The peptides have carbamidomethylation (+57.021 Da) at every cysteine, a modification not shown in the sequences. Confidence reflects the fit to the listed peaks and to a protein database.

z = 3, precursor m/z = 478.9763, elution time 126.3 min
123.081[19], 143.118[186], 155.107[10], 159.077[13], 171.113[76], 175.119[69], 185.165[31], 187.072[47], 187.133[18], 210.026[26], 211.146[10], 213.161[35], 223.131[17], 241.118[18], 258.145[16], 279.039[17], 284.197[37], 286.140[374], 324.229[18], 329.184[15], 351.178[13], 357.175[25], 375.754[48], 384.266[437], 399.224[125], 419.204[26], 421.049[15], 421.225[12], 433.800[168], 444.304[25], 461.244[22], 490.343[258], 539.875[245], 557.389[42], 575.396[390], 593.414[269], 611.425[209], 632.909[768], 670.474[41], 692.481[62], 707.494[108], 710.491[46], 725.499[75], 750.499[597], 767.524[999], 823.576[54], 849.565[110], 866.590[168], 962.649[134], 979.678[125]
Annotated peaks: {"y1": 175.119, "y3": 444.304, "y4": 557.389, "y5": 670.474, "y6": 767.524, "y6(2+)": 384.266, "y7": 866.590, "y7(2+)": 433.800, "y8": 979.678, "y8(2+)": 490.343, "y9(2+)": 539.875, "y10(2+)": 575.396, "y11(2+)": 632.909, "b2": 171.113, "b3": 286.140, "b4": 357.175, "y6-NH3": 750.499, "y6-NH3(2+)": 375.754, "y7-NH3": 849.565, "y8-NH3": 962.649, "a2": 143.118, "a3": 258.145, "a4": 329.184, "internal DA-CO": 159.077, "internal VL-CO": 185.165, "internal DA": 187.072, "internal PL": 211.146, "internal VL": 213.161, "internal AVL": 284.197, "internal PLL": 324.229, "internal DAVL": 399.224, "internal PLLLR": 593.414}
Best match: AVDAVLVPLLLRR 99%
Mods: none; Chemical formula: C66H119N19O16; Error: -0.8 ppm; Explained intensity: 88%; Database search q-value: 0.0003; Source protein: Uncharacterized protein (CHLRE_07g324750v5, A0A2K3DJB0); Precursor neutral mass: 1433.907 Da; Residues the ladder does not order: A1-V2, L11-R12

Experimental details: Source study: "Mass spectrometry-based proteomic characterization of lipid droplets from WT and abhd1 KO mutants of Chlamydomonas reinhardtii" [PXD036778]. The sample derives from Chlamydomonas reinhardtii. Sample details: material: isolated lipid droplets; treatment: nitrogen starvation; genotype: abhd1-1 knockout. The proteins underwent trypsin digestion. Measured on Q Exactive HF.